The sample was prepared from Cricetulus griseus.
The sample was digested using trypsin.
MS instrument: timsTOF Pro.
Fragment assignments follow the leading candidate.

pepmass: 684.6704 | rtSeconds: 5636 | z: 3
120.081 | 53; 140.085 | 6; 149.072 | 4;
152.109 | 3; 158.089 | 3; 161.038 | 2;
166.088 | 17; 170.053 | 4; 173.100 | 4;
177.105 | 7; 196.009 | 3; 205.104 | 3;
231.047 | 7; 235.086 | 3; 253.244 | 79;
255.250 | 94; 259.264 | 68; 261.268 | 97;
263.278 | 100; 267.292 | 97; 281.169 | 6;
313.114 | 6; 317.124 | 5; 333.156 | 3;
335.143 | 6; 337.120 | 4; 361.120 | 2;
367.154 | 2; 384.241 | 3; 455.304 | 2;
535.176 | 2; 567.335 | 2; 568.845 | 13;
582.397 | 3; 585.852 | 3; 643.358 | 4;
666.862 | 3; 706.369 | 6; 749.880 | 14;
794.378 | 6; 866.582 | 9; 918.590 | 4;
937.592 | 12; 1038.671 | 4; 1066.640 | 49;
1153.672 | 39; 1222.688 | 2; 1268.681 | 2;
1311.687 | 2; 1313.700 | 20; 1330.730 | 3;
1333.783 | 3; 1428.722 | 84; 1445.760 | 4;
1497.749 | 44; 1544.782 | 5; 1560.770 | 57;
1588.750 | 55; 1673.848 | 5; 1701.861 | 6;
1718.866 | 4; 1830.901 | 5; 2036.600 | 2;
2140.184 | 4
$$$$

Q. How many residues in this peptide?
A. 12 amino acid residues.

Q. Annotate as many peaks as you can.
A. y1 +F (166.088), b3 +(+304.21)-K(+304.21)EA (937.592), b4 +E (1066.640), b5 +S (1153.672), b6 +C(+57.02) (1313.700), b7 +D (1428.722), b8 +C(+57.02) (1588.750), b9 +L (1701.861), y3-H2O (333.156), a8 (1560.770), a9 (1673.848), imm(F) (120.081)

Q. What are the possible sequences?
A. (+304.21)-K(+304.21)EAESC(+57.02)DC(+57.02)LQGF (very high, 99%)

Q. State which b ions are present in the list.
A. b3, b4, b5, b6, b7, b8 and b9.

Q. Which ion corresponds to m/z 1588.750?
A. The ion at m/z 1588.750 is b8, corresponding to the first 8 residues (KEAESCDC), charge 1+.